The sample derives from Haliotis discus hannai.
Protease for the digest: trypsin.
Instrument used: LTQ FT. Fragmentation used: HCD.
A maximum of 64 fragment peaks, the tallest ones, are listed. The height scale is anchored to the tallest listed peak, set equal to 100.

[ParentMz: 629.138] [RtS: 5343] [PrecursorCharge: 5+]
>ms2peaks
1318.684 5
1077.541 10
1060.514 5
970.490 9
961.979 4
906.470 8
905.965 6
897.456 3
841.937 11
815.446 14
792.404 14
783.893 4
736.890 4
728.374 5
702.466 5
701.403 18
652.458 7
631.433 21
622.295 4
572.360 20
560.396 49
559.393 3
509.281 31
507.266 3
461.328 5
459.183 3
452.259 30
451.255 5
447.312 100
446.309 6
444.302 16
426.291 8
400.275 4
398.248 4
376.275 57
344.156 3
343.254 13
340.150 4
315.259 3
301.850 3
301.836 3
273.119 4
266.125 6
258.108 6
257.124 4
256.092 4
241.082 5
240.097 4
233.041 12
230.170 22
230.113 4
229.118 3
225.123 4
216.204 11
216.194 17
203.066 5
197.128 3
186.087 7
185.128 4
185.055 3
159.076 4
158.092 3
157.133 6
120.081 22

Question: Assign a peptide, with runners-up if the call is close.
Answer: (+229.16)-LTQENFDLQHQVQELDSANAALAK(+229.16) - firm, 99%

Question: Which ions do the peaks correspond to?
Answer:
y2 447.31
y1 376.28
y3 560.40
tag ion 230.17
imm(F) 120.08
y4 631.43
b3 572.36
b4 701.40
b2 444.30
b11(2+) 792.40
b5 815.45
b1 343.25
b12(2+) 841.94
b7 1077.54
b14(2+) 970.49
b2-18 426.29
b13(2+) 13C 906.47
int(AN) 186.09
int(QE) 258.11
int(QH) 266.13
int(AL-28) 157.13
b13(2+) 905.97
y5 702.47
b10(2+) 728.37
b9 1318.68
int(DS) 203.07
b7-17 1060.51
b14-17(2+) 961.98
int(ANA) 257.12
int(QE-18) 240.10
b11-17(2+) 783.89
int(SA) 159.08
int(TQ) 230.11
int(SAN) 273.12
int(AL) 185.13
int(DL) 229.12
b13-17(2+) 897.46
a1 315.26
int(SANA) 344.16
int(AN-28) 158.09
int(DS-18) 185.06
int(LQHQ) 507.27